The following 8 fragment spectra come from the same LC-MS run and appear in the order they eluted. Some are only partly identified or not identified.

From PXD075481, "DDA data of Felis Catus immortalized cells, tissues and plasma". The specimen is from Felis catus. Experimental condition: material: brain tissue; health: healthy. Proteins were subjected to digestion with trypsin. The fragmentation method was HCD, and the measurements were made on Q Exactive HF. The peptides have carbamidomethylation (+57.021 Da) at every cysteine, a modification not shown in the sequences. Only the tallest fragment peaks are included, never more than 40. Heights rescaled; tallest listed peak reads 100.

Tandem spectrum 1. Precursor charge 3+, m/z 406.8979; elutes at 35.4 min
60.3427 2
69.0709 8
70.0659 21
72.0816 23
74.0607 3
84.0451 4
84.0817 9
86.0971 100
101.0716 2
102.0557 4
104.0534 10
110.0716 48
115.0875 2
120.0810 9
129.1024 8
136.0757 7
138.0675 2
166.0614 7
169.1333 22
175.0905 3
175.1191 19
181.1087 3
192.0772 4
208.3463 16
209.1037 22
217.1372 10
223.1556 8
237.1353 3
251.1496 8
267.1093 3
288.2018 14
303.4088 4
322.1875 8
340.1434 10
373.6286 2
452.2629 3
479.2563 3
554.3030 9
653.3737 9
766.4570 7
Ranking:
#1 IMAHLVHELR: firm
Explained intensity: 71%; Backbone bonds with an ion: 6 of 9; Protein: Acetyl-CoA acyltransferase 2 (ACAA2, A0ABI7Y556); Species: Felis catus; Order taken from the database: I1-A3, H7-E8
Ions assigned: [(175.12, "y1"), (288.20, "y2"), (554.30, "y4"), (653.37, "y5"), (766.46, "y6"), (452.26, "y7++"), (217.14, "a2"), (181.11, "int(AH-CO)"), (209.10, "int(AH)"), (223.16, "int(HL-CO)"), (237.14, "int(VH)"), (251.15, "int(HL)"), (267.11, "int(HE)"), (322.19, "int(AHL)"), (340.14, "int(MAH)"), (72.08, "immonium V"), (84.05, "immonium E-H2O"), (86.10, "immonium L/I"), (102.06, "immonium E"), (104.05, "immonium M"), (110.07, "immonium H")]

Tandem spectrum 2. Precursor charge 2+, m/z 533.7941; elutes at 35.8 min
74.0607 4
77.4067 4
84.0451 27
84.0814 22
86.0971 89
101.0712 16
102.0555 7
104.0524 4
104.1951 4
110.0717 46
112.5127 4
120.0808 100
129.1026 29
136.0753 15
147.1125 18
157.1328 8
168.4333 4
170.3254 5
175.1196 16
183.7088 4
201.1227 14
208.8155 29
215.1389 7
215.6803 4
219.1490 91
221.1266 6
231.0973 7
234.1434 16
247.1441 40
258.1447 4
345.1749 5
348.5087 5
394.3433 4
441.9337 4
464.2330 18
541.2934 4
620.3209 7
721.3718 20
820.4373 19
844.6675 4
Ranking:
#1 FVVTGVTESK: firm
Explained intensity: 61%; Backbone bonds with an ion: 6 of 9; Protein: Ankyrin 2 (ANK2, A0ABI7Y0V4); Species: Felis catus; Order taken from the database: F1-V2, G5-V6, T7-E8
Ions assigned: [(147.11, "y1"), (234.14, "y2"), (464.23, "y4"), (620.32, "y6"), (721.37, "y7"), (820.44, "y8"), (247.14, "b2"), (129.10, "y1-H2O"), (345.17, "y3-H2O"), (219.15, "a2"), (201.12, "int(VT)"), (231.10, "int(TE)"), (258.14, "int(VTG)"), (74.06, "immonium T"), (84.05, "immonium E-H2O"), (84.08, "immonium K-NH3"), (102.06, "immonium E"), (120.08, "immonium F")]

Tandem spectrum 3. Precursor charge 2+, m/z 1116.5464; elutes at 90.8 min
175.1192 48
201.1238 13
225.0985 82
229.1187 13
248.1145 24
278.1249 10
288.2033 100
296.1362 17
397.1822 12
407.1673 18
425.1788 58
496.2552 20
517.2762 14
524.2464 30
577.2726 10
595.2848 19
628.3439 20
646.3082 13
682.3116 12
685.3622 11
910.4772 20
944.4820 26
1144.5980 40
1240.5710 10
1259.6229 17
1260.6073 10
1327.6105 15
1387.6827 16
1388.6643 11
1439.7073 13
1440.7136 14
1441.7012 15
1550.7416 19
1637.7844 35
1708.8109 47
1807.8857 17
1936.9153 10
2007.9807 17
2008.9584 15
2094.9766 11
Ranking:
#1 HSAEVASYQDSIGQLENDLR: firm
Explained intensity: 78%; Backbone bonds with an ion: 13 of 19; Protein: IF rod domain-containing protein (INA, A0ABI7W069); Species: Felis catus; Order taken from the database: H1-S2, S11-I12, G13-E16, N17-D18
Ions assigned: [(175.12, "y1"), (288.20, "y2"), (517.28, "y4"), (944.48, "y8"), (1144.60, "y10"), (1259.62, "y11"), (1387.68, "y12"), (1550.74, "y13"), (1637.78, "y14"), (1708.81, "y15"), (1807.89, "y16"), (1936.92, "y17"), (2007.98, "y18"), (225.10, "b2"), (296.14, "b3"), (425.18, "b4"), (524.25, "b5"), (595.28, "b6"), (682.31, "b7"), (278.12, "b3-H2O"), (407.17, "b4-H2O"), (577.27, "b6-H2O"), (397.18, "a4"), (496.26, "a5"), (201.12, "int(SI)"), (229.12, "int(EV)")]

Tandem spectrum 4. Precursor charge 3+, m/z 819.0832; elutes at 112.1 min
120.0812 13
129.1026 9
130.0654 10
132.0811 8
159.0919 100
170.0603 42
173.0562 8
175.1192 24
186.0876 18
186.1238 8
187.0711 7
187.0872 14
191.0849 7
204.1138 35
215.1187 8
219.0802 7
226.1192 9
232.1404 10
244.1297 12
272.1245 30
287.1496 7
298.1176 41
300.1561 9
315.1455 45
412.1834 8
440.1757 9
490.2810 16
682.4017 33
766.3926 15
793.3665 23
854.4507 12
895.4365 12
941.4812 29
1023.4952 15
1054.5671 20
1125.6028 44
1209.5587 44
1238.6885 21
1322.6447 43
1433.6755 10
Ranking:
#1 EDVLFNQEEILASLRSYPGFK: tentative
Ions assigned: [(854.45, "y7"), (1054.57, "y9"), (1125.60, "y10"), (1238.69, "y11"), (129.10, "y1-H2O"), (120.08, "immonium F")]
Likely co-fragmented peptide: WQIGEQEFEALMR (2+), giving y1 175.12, b2 315.15, y4 490.28, y6 766.39, y7 895.44, y8 1023.50, y10 1209.56, y11 1322.64

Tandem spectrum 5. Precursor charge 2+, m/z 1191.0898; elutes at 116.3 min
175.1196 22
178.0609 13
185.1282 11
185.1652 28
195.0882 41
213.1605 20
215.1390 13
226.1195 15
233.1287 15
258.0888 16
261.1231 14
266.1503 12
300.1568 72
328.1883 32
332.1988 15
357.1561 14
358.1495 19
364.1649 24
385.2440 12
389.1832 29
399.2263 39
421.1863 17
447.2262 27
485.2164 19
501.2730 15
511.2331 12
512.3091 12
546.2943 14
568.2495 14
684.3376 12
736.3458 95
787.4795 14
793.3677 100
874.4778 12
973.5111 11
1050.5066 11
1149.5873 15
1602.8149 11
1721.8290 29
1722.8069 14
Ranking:
#1 LEGLSESTDYTVLLQAAQDTAR: tentative
#2 PPATGKM[Oxidation]PGAPEAVSGDGAGASRQR: speculative
Different peptides fit this precursor.
Ions assigned for the leading candidate: [(175.12, "y1"), (973.51, "y9"), (300.16, "b3"), (215.14, "a2")]

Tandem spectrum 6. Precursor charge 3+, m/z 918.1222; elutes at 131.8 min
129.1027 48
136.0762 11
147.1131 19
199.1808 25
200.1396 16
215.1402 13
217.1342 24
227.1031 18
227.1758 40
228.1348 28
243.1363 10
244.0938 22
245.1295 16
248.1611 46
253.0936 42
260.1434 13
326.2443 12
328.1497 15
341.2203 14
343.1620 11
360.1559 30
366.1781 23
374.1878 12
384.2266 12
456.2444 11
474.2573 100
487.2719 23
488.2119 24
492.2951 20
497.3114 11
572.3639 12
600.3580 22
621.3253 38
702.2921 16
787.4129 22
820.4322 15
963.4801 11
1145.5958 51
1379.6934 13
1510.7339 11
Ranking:
#1 MKNIIPFDQMTIEDLNEVFPETK: good
Explained intensity: 49%; Backbone bonds with an ion: 9 of 22; Protein: ATP synthase subunit d, mitochondrial (ATP5PD, A0ABI8AKQ6); Species: Felis catus; Order taken from the database: M1-K2, P6-L15, N16-V18, P20-E21
Ions assigned: [(147.11, "y1"), (248.16, "y2"), (474.26, "y4"), (621.33, "y5"), (963.48, "y8"), (260.14, "b2"), (374.19, "b3"), (487.27, "b4"), (600.36, "b5"), (129.10, "y1-H2O"), (456.24, "y4-H2O"), (572.36, "a5"), (328.15, "int(PET)"), (341.22, "int(NII)"), (343.16, "int(DLN)"), (360.16, "int(PFD)"), (488.21, "int(PFDQ)")]

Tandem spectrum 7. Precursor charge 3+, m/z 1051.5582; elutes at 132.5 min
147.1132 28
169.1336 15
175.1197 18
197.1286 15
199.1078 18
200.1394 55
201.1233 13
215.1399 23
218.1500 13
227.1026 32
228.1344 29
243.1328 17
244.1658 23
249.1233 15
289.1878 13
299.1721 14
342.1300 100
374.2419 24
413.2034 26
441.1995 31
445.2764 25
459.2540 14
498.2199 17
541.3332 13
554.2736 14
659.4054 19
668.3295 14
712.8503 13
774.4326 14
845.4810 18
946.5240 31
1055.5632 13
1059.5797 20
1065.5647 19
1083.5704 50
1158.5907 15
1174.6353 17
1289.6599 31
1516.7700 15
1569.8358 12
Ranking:
#1 KKEPVGDESIPEDVLNLDDLTADTLANLK: good
Explained intensity: 54%; Backbone bonds with an ion: 12 of 28; Protein: serine--tRNA ligase (SARS1, A0ABI7ZLF4); Species: Felis catus; Order taken from the database: K1-I10, P11-D13, V14-L15, N16-L17, D19-L20, T24-L25, N27-L28
Ions assigned: [(147.11, "y1"), (374.24, "y3"), (445.28, "y4"), (659.41, "y6"), (774.43, "y7"), (845.48, "y8"), (946.52, "y9"), (1174.64, "y11"), (1289.66, "y12"), (1516.77, "y14"), (1083.57, "b10"), (712.85, "b13++"), (541.33, "y5-NH3"), (1065.56, "b10-H2O"), (299.17, "int(LAN)"), (342.13, "int(PED)"), (441.20, "int(PEDV)"), (498.22, "int(PVGDE)"), (668.33, "int(PEDVLN)")]

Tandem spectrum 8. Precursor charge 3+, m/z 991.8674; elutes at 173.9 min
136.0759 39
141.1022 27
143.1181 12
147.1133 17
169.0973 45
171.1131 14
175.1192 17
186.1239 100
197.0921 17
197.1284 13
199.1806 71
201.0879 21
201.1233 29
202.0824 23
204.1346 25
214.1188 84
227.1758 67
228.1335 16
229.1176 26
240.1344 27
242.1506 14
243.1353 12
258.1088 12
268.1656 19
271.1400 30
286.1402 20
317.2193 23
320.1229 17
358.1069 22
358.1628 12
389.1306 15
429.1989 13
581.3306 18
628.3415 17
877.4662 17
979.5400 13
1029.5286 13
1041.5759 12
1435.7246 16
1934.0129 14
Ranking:
#1 NVGLDIEAEVPAVKDMLEAGILDTYLGK: good
Explained intensity: 46%; Backbone bonds with an ion: 8 of 27; Protein: T-complex protein 1 subunit theta (CCT8, A0ABI7Y1X6); Species: Felis catus; Order taken from the database: N1-V2, L4-V10, P11-A19, G20-D23, T24-Y25
Ions assigned: [(147.11, "y1"), (204.13, "y2"), (317.22, "y3"), (581.33, "y5"), (979.54, "y9"), (1934.01, "y18"), (214.12, "b2"), (271.14, "b3"), (197.09, "b2-NH3"), (186.12, "a2"), (242.15, "int(AGI)"), (258.11, "int(EAG)"), (268.17, "int(VPA)"), (286.14, "int(GLD)"), (358.16, "int(DIE)"), (429.20, "int(DIEA)"), (136.08, "immonium Y")]